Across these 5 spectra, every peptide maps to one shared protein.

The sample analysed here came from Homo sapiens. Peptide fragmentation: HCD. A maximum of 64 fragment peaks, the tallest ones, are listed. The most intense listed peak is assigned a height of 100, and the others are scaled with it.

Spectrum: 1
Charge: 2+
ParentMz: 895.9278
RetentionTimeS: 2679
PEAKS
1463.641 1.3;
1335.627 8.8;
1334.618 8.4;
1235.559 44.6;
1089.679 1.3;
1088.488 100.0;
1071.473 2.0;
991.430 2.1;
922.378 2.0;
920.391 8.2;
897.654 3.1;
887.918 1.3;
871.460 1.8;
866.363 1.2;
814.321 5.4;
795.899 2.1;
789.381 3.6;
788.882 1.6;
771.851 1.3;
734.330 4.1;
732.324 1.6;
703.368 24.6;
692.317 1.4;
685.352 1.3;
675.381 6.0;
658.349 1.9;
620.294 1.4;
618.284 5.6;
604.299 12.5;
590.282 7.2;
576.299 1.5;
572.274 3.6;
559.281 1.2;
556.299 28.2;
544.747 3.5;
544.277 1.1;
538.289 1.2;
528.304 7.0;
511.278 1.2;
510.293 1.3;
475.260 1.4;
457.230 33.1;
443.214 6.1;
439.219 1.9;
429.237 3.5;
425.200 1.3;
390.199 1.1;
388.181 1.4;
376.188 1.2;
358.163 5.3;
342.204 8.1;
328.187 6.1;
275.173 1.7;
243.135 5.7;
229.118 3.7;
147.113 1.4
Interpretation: VDIEVFPAGENTEDQK - confident, 99%
Interpreted peaks: y1 (147.113); internal-DI (229.118); internal-IE (243.135); y2 (275.173); b3 (328.187); internal-IEV (342.204); internal-DIE (358.163); internal-EVF (376.188); y3 (390.199); a4 (429.237); b4-H2O (439.219); b4 (457.230); a5 (528.304); b5-H2O (538.289); y10++ (544.747); b5 (556.299); y11++ (618.284); y5 (620.294); b6-H2O (685.352); b6 (703.368); y13++ (732.324); y6 (734.330); y14++ (788.882); b8 (871.460); y8 (920.391); y9 (991.430); y10-NH3 (1071.473); y10 (1088.488); y11 (1235.559); y12 (1334.618); y12 isotope (1335.627); y13 (1463.641)

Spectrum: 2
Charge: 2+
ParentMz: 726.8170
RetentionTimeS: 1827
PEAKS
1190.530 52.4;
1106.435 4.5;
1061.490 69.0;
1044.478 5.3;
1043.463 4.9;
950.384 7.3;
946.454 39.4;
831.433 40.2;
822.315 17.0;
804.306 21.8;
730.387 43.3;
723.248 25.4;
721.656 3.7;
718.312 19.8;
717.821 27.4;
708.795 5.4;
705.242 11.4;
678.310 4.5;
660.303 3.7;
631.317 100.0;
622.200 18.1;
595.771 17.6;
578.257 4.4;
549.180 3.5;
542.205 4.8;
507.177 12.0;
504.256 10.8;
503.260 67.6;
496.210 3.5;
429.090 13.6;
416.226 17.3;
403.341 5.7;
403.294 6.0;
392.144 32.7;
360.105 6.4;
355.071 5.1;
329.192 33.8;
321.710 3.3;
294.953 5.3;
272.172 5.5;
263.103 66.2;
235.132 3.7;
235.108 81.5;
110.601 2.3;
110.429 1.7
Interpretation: DFEDDTVQSSGPR - confident, 99%
Interpreted peaks: a2 (235.108); b2 (263.103); y2 (272.172); y3 (329.192); internal-EDD (360.105); b3 (392.144); y4 (416.226); y5 (503.260); b4 (507.177); y11++ (595.771); b5 (622.200); y6 (631.317); y12-H2O++ (660.303); b6-H2O (705.242); precursor-H2O++ (717.821); precursor-NH3++ (718.312); b6 (723.248); y7 (730.387); b7-H2O (804.306); b7 (822.315); y8 (831.433); y9 (946.454); b8 (950.384); y10-H2O (1043.463); y10 (1061.490); b10-H2O (1106.435); y11 (1190.530)

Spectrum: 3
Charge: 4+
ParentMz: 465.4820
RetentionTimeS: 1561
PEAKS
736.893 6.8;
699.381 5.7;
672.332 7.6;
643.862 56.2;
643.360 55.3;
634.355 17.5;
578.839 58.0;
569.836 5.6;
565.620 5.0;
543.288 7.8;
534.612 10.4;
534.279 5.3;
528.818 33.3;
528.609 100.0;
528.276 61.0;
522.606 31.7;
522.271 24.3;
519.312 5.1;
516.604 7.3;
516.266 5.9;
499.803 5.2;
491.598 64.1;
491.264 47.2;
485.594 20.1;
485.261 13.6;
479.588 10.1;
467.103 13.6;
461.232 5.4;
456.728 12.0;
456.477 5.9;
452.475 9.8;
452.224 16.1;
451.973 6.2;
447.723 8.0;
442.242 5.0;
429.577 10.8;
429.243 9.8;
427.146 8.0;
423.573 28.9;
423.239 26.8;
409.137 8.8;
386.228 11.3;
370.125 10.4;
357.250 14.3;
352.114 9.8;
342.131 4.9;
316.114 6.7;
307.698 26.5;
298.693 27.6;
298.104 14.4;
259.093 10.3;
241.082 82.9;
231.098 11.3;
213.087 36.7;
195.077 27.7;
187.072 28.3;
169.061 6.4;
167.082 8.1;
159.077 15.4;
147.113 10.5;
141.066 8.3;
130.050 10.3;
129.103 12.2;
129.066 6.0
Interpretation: EEEGEETGLRDEKPIK - confident, 99%
Interpreted peaks: y1-H2O (129.103); y1 (147.113); a2 (231.098); b2-H2O (241.082); b2 (259.093); internal-EEG-H2O (298.104); y5-H2O++ (298.693); y5++ (307.698); internal-EEG (316.114); y3 (357.250); b3-H2O (370.125); y10+++ (386.228); b4-H2O (427.146); y11+++ (429.243); y11+++ isotope (429.577); internal-GLRD (442.242); y13+++ (491.264); y13+++ isotope (491.598); y8++ (499.803); y9-H2O++ (519.312); y14+++ (534.279); y10-H2O++ (569.836); y10++ (578.839); y11-H2O++ (634.355); y11++ (643.360); y11++ isotope (643.862)

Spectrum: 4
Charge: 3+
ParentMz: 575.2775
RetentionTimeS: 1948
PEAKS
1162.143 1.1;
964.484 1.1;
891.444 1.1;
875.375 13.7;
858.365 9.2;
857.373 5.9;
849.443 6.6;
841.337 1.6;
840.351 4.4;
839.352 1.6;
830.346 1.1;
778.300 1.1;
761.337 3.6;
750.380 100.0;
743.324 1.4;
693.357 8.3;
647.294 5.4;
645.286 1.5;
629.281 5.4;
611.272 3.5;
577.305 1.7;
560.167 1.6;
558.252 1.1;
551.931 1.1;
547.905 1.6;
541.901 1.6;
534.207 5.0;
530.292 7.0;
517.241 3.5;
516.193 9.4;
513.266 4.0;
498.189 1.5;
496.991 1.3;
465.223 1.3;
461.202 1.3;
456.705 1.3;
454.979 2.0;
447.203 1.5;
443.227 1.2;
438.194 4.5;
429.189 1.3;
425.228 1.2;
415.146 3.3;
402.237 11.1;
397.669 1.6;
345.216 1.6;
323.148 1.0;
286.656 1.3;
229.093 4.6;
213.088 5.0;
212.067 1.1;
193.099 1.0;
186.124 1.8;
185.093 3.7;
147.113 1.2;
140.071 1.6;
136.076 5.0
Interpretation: ETSDTLNNVGYQGPTK - confident, 99%
Interpreted peaks: Imm-Y (136.076); y1 (147.113); b2-H2O (213.088); internal-NN (229.093); y3 (345.216); y4 (402.237); b4-H2O (415.146); y8++ (425.228); internal-TLNN (443.227); y5-NH3 (513.266); b5-H2O (516.193); y5 (530.292); b5 (534.207); b6-H2O (629.281); b6 (647.294); y6 (693.357); b7-H2O (743.324); y7 (750.380); b7 (761.337); y8 (849.443); b8-H2O (857.373); b8 (875.375)

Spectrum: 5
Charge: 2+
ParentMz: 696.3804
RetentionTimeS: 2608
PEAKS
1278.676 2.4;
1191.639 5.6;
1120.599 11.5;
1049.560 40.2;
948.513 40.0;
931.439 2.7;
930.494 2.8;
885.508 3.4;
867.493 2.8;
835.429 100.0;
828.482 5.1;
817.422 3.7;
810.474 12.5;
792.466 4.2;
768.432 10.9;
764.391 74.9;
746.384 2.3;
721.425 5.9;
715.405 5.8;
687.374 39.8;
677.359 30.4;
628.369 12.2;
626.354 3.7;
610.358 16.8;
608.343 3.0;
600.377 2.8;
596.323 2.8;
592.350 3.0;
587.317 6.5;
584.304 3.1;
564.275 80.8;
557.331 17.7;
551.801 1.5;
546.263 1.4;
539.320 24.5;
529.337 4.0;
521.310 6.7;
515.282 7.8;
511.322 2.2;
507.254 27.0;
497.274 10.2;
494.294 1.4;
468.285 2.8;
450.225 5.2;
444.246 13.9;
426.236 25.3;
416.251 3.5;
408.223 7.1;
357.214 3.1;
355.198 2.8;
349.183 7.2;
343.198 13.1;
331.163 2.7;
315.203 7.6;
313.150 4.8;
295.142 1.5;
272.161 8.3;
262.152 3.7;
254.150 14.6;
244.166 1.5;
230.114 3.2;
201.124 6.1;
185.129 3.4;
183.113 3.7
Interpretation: LSAATLASLGGTSSR - confident, 99%
Interpreted peaks: b2-H2O (183.113); internal-LA (185.129); b2 (201.124); internal-SAA (230.114); a3 (244.166); b3-H2O (254.150); y2 (262.152); b3 (272.161); a4 (315.203); internal-SAAT (331.163); b4 (343.198); y3 (349.183); internal-AATL (357.214); a5 (416.251); b5-H2O (426.236); b5 (444.246); y5 (507.254); a6 (529.337); b6-H2O (539.320); y6-H2O (546.263); y12-H2O++ (551.801); b6 (557.331); y6 (564.275); y13-H2O++ (587.317); y13++ (596.323); a7 (600.377); b7-H2O (610.358); b7 (628.369); y7 (677.359); precursor-H2O++ (687.374); b8 (715.405); y8-H2O (746.384); y8 (764.391); b9-H2O (810.474); y9-H2O (817.422); b9 (828.482); y9 (835.429); b10-H2O (867.493); b10 (885.508); y10-H2O (930.494); y10 (948.513); y11 (1049.560); y12 (1120.599); y13 (1191.639); y14 (1278.676)

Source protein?
Leucine-rich repeat flightless-interacting protein 1 (LRRFIP1, Q32MZ4).

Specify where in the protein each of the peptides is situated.
LSAATLASLGGTSSR (103-117), ETSDTLNNVGYQGPTK (264-279), VDIEVFPAGENTEDQK (335-350), EEEGEETGLRDEKPIK (500-515), DFEDDTVQSSGPR (678-690).

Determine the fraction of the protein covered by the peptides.
Residues covered: 76; residues in the protein: 808; coverage: 9%.